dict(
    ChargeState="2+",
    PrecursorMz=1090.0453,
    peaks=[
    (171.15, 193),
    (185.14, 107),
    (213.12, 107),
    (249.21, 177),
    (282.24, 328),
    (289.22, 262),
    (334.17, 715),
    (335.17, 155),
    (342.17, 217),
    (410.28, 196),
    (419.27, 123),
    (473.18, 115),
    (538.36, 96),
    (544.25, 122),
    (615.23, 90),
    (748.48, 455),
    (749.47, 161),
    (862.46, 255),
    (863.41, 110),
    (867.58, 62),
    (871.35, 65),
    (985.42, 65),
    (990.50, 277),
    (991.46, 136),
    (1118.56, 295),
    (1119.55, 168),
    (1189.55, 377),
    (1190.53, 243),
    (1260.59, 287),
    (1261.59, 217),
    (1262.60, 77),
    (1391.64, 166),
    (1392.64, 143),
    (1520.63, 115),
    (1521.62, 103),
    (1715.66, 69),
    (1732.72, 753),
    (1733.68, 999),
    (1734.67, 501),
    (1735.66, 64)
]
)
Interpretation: VAYIPDEMAAQQNPLQQPR(+10.01) - 99%
PTMs: a heavy SILAC label on R19 | Theoretical neutral mass: 2178.0767 Da | Precursor error: -0.3 ppm | Intensity explained: 75% | Backbone bonds with an ion: 14 of 18 | Species: Homo sapiens | Order not fixed by the main ion series: V1-A2, P14-L15
Marked peaks:
y1 +R(+10.01)	185.14
y2 +P	282.24
y3 +Q	410.28
y4 +Q	538.36
y6 +PL	748.48
y7 +N	862.46
y9 +QQ	1118.56
y11 +AA	1260.59
y12 +M	1391.64
y13 +E	1520.63
y15 +PD	1732.72
b2 +VA	171.15
b3 +Y	334.17
b5 +IP	544.25
y15-NH3	1715.66
a4	419.27
y8 or b9	990.50
y10 or b11	1189.55
y6 iso1	749.47
y7 iso1	863.41
y9 iso1	1119.55
y11 iso1	1261.59
y12 iso1	1392.64
y13 iso1	1521.62
y15 iso1	1733.68

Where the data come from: The sample was taken from Homo sapiens. The instrument in this experiment was Orbitrap Fusion. Expect fragment mass errors of up to 0.5 m/z.